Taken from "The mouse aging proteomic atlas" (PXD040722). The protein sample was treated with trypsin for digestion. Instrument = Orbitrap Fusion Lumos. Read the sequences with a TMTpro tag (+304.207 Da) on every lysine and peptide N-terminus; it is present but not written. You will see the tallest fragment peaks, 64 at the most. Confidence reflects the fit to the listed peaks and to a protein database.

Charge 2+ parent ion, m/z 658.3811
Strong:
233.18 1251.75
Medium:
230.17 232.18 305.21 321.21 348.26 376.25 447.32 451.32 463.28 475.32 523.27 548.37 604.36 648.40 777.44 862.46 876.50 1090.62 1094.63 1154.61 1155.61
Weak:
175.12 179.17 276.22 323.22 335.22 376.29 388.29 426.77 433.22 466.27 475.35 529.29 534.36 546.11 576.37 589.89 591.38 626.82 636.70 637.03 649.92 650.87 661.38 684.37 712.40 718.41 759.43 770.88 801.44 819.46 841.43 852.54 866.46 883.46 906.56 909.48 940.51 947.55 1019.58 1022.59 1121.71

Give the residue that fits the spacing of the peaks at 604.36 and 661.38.
Gap of 57.02 observed, consistent with residue mass 57.02 for glycine (G).

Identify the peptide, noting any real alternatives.
AVEGGM[Oxidation]K
Certainty: 99%
Close rivals: nothing close

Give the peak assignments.
| m/z | ion |
|---|---|
| 451.32 | y1+ |
| 712.40 | y4+ |
| 841.43 | y5+ |
| 940.51 | y6+ |
| 376.25 | b1+ |
| 475.32 | b2+ |
| 604.36 | b3+ |
| 661.38 | b4+ |
| 718.41 | b5+ |
| 534.36 | y2-CH4SO+ |
| 591.38 | y3-CH4SO+ |
| 648.40 | y4-CH4SO+ |
| 777.44 | y5-CH4SO+ |
| 801.44 | b6-CH4SO+ |
| 348.26 | a1+ |
| 447.32 | a2+ |
| 576.37 | a3+ |
| 305.21 | whole tag |

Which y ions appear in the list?
y1, y4, y5 and y6.

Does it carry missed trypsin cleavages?
No missed sites.

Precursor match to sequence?
The calculated value is m/z 658.3804, and the resulting error is +1.0 ppm.

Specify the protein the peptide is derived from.
CD63 antigen (Cd63, P41731), residues 2 to 8.